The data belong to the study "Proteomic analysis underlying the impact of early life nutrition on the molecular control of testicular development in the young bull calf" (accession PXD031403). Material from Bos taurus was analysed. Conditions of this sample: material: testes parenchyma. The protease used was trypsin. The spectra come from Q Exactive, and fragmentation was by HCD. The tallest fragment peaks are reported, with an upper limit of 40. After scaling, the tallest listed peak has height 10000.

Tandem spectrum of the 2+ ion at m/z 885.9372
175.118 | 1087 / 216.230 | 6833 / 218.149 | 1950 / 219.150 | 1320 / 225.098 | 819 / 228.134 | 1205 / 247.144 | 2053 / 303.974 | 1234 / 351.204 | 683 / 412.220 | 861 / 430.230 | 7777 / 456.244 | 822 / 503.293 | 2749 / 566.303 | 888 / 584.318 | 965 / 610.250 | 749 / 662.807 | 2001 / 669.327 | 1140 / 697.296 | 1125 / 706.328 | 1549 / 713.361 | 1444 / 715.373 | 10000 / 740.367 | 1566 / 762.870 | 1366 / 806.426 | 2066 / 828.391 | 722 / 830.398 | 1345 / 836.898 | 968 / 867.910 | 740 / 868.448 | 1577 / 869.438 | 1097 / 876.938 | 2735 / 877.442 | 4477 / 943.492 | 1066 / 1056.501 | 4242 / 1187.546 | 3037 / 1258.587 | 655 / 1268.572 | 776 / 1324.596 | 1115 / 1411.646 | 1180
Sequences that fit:
* VFLSHEDLDPDSIQR, very high, 99%
PTMs: none; Error: +0.8 ppm; Cleavages seen: 10 of 14; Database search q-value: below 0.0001; Species: Bos taurus
Explained peaks: 715.37 = y6+, 877.44 = precursor-H2O++ 13C, 1056.50 = b9+, 1187.55 = y10+, 503.29 = y4+, 876.94 = precursor-H2O++, 247.14 = b2+, 662.81 = y11++, 706.33 = y12++, 713.36 = b6+, 762.87 = y13++, 830.40 = y7+, 219.15 = a2+, 1411.65 = y12+, 1324.60 = y11+, 175.12 = y1+, 943.49 = y8+, 584.32 = b5+, 566.30 = b5-H2O+, 225.10 = int SH, 1268.57 = b11+, 828.39 = b7+